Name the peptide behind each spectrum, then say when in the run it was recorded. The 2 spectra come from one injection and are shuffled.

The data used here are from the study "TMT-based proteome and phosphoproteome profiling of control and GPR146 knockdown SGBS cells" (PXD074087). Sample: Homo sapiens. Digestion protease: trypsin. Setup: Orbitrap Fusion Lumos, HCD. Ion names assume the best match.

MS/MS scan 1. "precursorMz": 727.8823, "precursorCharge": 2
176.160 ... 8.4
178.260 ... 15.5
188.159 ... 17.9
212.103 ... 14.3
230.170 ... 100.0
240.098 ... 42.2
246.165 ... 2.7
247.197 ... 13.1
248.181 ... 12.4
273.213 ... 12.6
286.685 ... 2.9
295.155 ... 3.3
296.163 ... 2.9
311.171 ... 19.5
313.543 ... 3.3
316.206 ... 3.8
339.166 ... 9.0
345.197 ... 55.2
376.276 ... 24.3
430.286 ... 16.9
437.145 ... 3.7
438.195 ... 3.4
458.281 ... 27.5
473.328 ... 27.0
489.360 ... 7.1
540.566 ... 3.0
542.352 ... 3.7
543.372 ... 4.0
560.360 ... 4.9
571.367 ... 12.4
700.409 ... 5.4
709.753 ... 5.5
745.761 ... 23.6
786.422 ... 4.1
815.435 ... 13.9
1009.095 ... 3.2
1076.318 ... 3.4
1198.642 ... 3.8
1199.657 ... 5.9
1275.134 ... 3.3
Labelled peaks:
m/z 230.170: cleaved tag
m/z 345.197: b1
m/z 376.276: y1
m/z 430.286: a2
m/z 458.281: b2
m/z 473.328: y2
m/z 542.352: y3-H3PO4
m/z 543.372: a3
m/z 571.367: b3
m/z 700.409: b4
m/z 786.422: y5-H3PO4
m/z 815.435: b5
Best match: [+229.1629]-DLLEDS[+79.9663]PK[+229.1629]
Match probability: 0.99
Other contenders: nothing close
Retention time: 41.4 min

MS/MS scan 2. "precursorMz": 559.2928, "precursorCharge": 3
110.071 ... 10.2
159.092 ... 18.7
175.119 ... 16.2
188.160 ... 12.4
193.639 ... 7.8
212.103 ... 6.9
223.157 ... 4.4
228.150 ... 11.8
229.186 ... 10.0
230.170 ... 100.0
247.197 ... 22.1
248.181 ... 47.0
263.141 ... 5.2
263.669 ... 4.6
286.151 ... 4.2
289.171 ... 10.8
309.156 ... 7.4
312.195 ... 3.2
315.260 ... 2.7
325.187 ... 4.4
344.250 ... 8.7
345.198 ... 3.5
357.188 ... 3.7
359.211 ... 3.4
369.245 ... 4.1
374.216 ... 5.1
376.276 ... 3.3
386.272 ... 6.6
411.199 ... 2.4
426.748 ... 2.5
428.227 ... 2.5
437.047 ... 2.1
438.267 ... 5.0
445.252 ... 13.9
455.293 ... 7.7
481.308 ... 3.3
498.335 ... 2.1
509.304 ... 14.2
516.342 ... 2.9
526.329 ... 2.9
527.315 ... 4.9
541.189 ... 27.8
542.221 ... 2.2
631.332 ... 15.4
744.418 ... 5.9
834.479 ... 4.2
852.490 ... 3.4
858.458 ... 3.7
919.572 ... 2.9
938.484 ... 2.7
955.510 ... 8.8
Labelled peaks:
m/z 159.092: imm(W)
m/z 175.119: y1
m/z 193.639: b1^2
m/z 228.150: b2-H3PO4^2
m/z 230.170: cleaved tag
m/z 263.669: b3-H3PO4^2
m/z 286.151: y2-NH3
m/z 309.156: internal PPN
m/z 312.195: b4-H3PO4^2
m/z 325.187: internal PNL
m/z 357.188: y3-NH3
m/z 374.216: y3
m/z 386.272: b1
m/z 428.227: y4-NH3
m/z 445.252: y4
m/z 455.293: b2-H3PO4
m/z 526.329: b3-H3PO4
m/z 631.332: y5
m/z 744.418: y6
m/z 834.479: b6-H3PO4
m/z 858.458: y7
m/z 938.484: y8-NH3
m/z 955.510: y8
Best match: [+229.1629]-RS[+79.9663]APPNLWAAQR
Match probability: 0.99
Other contenders: nothing close
Retention time: 31.3 min